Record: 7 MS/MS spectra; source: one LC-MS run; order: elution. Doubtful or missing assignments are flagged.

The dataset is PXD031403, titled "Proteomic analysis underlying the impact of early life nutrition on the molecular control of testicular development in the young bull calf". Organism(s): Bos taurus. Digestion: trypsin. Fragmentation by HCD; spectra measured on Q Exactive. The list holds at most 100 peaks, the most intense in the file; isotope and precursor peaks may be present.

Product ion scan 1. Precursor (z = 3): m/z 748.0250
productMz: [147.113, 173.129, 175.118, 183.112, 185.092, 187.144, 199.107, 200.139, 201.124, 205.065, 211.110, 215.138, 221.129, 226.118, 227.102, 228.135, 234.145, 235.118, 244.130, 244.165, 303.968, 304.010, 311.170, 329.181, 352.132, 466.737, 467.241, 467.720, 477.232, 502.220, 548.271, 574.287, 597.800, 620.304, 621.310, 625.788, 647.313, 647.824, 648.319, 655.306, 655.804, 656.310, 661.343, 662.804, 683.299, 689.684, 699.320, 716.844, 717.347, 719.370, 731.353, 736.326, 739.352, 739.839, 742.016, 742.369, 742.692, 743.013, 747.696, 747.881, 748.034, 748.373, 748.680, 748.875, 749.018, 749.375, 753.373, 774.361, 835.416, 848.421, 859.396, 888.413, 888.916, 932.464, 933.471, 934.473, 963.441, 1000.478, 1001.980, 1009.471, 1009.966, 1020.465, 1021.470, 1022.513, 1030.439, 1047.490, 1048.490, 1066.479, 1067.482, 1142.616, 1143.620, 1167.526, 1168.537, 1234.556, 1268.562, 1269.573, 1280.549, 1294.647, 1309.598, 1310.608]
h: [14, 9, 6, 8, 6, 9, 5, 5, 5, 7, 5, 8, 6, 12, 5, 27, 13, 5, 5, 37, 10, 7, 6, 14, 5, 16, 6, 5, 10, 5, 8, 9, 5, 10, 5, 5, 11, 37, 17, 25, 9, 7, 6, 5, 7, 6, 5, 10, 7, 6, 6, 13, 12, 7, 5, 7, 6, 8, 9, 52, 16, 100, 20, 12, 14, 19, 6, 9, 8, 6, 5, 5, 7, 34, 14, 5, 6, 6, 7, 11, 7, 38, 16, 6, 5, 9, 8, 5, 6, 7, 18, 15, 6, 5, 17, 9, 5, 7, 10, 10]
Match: DKEEPHPTFLDPSSLAAGDSK via the M+1 peak, probable
Taxon: Bos taurus
Precursor neutral mass: 2241.053 Da (M+1 peak)
Stretches of unproven order: D1-K2, P5-H6, P7-T8, F9-L10, A17-D19
Peak assignments: y1 147.113, y2 234.145, y5 477.232, y6 548.271, y7 661.343, y9 835.416, y10 932.464, y10^2+ 466.737, y11 1047.490, y15^2+ 753.373, b2 244.130, b4 502.220, b6 736.326, b8^2+ 467.720, b10^2+ 597.800, b11 1309.598, b11^2+ 655.306, y8-NH3 731.353, b2-H2O 226.118, b2-NH3 227.102, prec^3+ 747.696, int PTFLD 574.287, y10^2+ 13C 467.241, b11^2+ 13C 655.804, b11^2+ 13C2 656.310, prec^3+ 13C 748.034, y10 13C 933.471, y10 13C2 934.473, y11 13C 1048.490, b11 13C 1310.608

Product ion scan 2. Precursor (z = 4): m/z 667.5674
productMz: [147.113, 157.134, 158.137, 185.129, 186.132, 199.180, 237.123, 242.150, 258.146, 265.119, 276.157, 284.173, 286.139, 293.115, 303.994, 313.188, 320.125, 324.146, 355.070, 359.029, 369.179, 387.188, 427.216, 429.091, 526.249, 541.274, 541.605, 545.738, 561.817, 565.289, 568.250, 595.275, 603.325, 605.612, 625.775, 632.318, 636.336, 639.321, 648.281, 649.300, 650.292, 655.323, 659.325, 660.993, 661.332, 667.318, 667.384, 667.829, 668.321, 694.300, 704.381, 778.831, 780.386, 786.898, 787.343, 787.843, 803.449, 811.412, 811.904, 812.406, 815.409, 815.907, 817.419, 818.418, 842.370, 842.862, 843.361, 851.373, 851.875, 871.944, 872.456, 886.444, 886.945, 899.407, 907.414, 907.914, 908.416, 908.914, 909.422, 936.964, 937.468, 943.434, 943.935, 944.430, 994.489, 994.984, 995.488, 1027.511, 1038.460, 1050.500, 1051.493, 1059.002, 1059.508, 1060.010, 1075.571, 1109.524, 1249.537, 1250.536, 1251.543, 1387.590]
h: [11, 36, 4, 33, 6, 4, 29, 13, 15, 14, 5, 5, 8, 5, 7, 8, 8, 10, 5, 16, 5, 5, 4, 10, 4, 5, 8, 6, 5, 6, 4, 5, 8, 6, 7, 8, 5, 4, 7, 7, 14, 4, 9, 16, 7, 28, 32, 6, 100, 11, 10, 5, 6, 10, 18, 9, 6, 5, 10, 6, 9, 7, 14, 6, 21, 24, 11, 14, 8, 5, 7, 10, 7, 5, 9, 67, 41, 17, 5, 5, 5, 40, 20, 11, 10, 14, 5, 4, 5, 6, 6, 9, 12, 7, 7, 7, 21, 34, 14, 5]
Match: DGITYEDTAQSYGHDTIGM(+15.99)VVIHK via the M+1 peak, probable
Taxon: Bos taurus
Precursor neutral mass: 2666.240 Da (M+1 peak)
Stretches of unproven order: D1-I3, A9-Q10, S11-I22
Peak assignments: y1 147.113, y2 284.173, y14^2+ 786.898, y16^2+ 886.444, y17^2+ 936.964, y18^2+ 994.489, y19^2+ 1059.002, b3 286.139, b4 387.188, b4-H2O 369.179, a3 258.146, prec^4+ 667.318, y16^2+ 13C 886.945, y17^2+ 13C 937.468, y18^2+ 13C 994.984, y18^2+ 13C2 995.488, y19^2+ 13C 1059.508, y19^2+ 13C2 1060.010

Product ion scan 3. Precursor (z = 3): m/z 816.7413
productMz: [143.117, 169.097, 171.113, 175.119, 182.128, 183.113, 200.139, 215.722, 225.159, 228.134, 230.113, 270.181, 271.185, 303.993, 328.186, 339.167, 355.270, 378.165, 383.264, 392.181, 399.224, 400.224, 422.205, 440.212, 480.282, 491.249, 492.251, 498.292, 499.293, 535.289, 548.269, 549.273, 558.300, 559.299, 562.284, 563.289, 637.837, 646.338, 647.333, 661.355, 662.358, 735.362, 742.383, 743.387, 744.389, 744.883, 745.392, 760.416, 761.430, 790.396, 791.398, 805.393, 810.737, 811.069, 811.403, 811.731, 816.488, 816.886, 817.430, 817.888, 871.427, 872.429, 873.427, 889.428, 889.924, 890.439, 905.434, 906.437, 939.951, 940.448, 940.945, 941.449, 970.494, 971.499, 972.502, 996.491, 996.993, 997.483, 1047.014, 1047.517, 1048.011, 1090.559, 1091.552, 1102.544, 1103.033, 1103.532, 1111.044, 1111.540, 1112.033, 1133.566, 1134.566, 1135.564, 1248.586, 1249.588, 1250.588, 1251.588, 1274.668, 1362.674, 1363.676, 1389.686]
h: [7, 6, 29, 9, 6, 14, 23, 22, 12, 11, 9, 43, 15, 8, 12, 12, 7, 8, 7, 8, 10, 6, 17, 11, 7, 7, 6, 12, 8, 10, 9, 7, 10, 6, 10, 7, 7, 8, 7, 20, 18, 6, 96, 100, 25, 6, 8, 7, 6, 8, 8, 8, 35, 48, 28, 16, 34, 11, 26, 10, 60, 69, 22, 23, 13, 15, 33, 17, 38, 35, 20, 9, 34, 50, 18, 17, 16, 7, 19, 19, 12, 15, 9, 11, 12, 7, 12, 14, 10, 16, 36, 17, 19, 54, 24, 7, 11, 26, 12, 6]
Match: QVQTLTC(+57.02)EVDALK(+57.02)GTNESLER, probable
Taxon: Bos taurus
Precursor neutral mass: 2447.202 Da
Stretches of unproven order: Q1-V2, C7-V9, A11-L12, G14-E20
Peak assignments: y1 175.119, y8 905.434, y9 1090.559, y11 1274.668, y11^2+ 637.837, y12 1389.686, y15^2+ 889.428, y16^2+ 939.951, y17^2+ 996.491, y18^2+ 1047.014, y19^2+ 1111.044, b2 228.134, y19-NH3^2+ 1102.544, b3-NH3 339.167, b4-NH3 440.212, a2 200.139, prec-H2O^3+ 810.737, int VDAL 399.224, prec-H2O^3+ 13C 811.069, prec-H2O^3+ 13C2 811.403, prec-H2O^3+ 13C3 811.731, y15^2+ 13C 889.924, y8 13C 906.437, y16^2+ 13C 940.448, y16^2+ 13C2 940.945, y16^2+ 13C3 941.449, y17^2+ 13C 996.993, y18^2+ 13C 1047.517, y18^2+ 13C2 1048.011, y19^2+ 13C 1111.540, y19^2+ 13C2 1112.033

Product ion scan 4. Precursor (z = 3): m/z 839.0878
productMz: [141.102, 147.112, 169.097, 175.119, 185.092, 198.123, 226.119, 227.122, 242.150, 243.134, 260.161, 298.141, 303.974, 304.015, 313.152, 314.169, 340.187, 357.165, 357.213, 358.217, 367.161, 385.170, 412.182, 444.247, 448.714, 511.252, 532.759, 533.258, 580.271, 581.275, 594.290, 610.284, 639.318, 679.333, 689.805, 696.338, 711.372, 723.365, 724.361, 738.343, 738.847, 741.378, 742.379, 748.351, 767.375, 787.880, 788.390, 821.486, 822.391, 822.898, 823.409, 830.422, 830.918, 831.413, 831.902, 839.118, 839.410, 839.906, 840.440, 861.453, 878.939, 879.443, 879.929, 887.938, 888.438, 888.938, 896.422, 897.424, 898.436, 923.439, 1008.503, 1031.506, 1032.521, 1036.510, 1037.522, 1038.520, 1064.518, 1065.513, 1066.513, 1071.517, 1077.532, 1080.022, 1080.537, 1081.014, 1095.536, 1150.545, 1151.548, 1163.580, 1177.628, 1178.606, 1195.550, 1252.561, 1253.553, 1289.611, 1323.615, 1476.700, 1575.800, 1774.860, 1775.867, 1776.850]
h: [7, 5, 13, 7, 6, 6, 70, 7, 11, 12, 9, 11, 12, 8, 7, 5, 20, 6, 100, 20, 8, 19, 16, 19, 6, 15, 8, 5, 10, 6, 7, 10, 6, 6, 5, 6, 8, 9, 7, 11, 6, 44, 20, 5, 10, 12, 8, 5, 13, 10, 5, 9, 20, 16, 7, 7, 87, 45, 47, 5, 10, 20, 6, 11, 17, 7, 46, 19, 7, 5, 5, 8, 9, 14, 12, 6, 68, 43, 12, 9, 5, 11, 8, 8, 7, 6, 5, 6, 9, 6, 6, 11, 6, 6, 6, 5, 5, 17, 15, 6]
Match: GRPQEAGAEPAPQGEVSLPAESPQL, secure
Precursor neutral mass: 2514.242 Da
Stretches of unproven order: G1-A6, P10-A11, P12-Q13, G14-E15, S17-L18, P19-E21, Q24-L25
Peak assignments: y2 260.161, y3 357.213, y4 444.247, y7 741.378, b6 639.318, b7 696.338, b8 767.375, b9 896.422, b9^2+ 448.714, b11 1064.518, b11^2+ 532.759, b13 1289.611, b15^2+ 738.343, b16^2+ 787.880, b18 1774.860, b18^2+ 887.938, b21^2+ 1036.510, b22^2+ 1080.022, y2-H2O 242.150, y2-NH3 243.134, y3-NH3 340.187, y7-H2O 723.365, b17-H2O^2+ 822.391, b18-H2O^2+ 878.939, b18-NH3^2+ 879.443, b22-NH3^2+ 1071.517, int PA-CO 141.102, int PA 169.097, int SP 185.092, int PQ-CO 198.123, int PQ 226.119, int AEP 298.141, int SPQ 313.152, int PAES 385.170, int PQGE 412.182, int PQGEV 511.252, int PAPQGE 580.271, int PAESPQ 610.284, int PQ 13C 227.122, y3 13C 358.217, b11^2+ 13C 533.258, int PAPQGE 13C 581.275, b15^2+ 13C 738.847, y7 13C 742.379, b17-H2O^2+ 13C 822.898, b18^2+ 13C 888.438, b18^2+ 13C2 888.938, b9 13C 897.424, b11 13C 1065.513, b11 13C2 1066.513, b18 13C 1775.867

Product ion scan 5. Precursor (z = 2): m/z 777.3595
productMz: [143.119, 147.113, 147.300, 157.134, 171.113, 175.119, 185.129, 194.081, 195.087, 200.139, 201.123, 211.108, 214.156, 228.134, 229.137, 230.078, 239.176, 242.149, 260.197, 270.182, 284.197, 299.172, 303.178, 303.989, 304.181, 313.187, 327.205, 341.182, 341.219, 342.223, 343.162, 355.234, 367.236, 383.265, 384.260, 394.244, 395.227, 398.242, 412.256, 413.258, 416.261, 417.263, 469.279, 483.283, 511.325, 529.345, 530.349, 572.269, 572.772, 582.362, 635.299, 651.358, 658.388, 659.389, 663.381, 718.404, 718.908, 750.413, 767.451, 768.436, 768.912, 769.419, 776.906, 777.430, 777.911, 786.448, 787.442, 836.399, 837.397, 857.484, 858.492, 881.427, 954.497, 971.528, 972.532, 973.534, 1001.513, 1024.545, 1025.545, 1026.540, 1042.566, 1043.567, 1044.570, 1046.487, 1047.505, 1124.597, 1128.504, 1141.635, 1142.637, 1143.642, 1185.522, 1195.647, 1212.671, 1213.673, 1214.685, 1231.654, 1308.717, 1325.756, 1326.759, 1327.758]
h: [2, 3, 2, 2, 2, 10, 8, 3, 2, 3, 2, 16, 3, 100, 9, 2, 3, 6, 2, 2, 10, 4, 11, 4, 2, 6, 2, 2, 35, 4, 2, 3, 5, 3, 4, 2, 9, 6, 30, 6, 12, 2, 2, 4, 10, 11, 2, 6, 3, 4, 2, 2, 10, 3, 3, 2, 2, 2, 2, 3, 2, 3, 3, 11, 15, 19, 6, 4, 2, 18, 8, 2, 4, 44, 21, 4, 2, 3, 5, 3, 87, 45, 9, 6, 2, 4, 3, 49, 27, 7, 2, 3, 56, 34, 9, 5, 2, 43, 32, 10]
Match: NDLEEAFVHFM(+15.99)GK via the M+1 peak, outside chance
Precursor neutral mass: 1552.704 Da (M+1 peak)
Peak assignments: y1 147.113, y5 635.299, b2 230.078, b3 343.162, b10-NH3 1185.522

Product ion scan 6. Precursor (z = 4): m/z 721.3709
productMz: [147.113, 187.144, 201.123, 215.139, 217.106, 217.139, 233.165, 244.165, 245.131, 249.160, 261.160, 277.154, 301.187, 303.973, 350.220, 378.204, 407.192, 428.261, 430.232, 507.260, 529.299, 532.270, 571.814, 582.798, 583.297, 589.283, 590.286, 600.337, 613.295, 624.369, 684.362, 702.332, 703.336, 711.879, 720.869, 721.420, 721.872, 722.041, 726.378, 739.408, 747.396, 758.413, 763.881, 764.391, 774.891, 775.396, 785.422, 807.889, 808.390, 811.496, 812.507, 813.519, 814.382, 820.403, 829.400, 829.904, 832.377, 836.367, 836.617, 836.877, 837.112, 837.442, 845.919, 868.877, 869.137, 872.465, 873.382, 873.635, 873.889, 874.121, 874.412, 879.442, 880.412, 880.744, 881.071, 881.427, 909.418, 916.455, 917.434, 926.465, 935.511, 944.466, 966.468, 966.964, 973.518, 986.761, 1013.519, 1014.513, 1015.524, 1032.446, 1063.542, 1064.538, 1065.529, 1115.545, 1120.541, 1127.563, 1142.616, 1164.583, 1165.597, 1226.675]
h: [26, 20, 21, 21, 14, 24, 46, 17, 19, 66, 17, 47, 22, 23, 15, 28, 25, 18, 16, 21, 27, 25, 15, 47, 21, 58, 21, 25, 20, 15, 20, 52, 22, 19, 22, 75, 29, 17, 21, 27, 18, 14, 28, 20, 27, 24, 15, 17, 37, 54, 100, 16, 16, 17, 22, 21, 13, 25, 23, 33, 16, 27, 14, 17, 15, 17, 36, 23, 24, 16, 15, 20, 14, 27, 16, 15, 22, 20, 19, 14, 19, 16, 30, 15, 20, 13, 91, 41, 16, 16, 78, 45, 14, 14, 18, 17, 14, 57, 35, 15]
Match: RVATPVDWKN(+0.98)GDSVMVLPTIPEEEAK, favoured
Precursor neutral mass: 2881.454 Da
Peak assignments: y1 147.113, y6 702.332, y8 916.455, y9 1013.519, y9^2+ 507.260, b4 428.261, b7 739.408, b14^2+ 763.881, b15^2+ 829.400, y2-NH3 201.123, b15-H2O^2+ 820.403, b17-H2O^2+ 926.465, y6 13C 703.336, b15^2+ 13C 829.904

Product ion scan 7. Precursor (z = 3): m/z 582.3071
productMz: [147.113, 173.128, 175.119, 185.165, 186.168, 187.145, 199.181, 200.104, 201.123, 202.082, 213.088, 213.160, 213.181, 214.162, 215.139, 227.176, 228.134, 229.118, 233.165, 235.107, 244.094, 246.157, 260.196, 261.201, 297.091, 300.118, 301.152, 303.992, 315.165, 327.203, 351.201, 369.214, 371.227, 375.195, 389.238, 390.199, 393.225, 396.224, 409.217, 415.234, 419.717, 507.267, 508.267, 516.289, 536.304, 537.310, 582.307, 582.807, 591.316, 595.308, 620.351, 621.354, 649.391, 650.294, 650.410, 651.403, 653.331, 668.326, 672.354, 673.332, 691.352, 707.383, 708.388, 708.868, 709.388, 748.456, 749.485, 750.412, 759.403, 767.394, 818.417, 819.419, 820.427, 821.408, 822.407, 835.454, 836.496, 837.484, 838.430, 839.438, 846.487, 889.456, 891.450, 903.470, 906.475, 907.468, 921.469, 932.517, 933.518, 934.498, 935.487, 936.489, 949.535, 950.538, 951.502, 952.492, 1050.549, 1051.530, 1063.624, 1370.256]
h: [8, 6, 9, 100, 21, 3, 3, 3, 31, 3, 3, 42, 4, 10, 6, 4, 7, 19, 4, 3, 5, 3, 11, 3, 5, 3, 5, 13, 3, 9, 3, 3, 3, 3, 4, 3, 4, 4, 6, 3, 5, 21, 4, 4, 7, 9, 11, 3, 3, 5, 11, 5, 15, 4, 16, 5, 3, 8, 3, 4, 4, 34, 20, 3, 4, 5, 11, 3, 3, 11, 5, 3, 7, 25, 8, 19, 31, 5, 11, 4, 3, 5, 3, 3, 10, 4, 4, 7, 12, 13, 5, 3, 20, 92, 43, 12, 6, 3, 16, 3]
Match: SPDPLGTVAAQSLNFAR via the M+1 peak, secure
Taxon: Bos taurus
Precursor neutral mass: 1743.899 Da (M+1 peak)
Stretches of unproven order: S1-D3, P4-T7, A10-Q11
Peak assignments: y1 175.119, y2 246.157, y3 393.225, y4 507.267, y5 620.351, y6 707.383, y8 906.475, b3 300.118, b7 668.326, b8 767.394, b9 838.430, y7-NH3 818.417, y7-H2O^2+ 409.217, y8-NH3 889.456, b9-H2O 820.427, b10-H2O 891.450, y4 13C 508.267, y5 13C 621.354, y6 13C 708.388, y6 13C2 709.388, y7-NH3 13C 819.419, b9 13C 839.438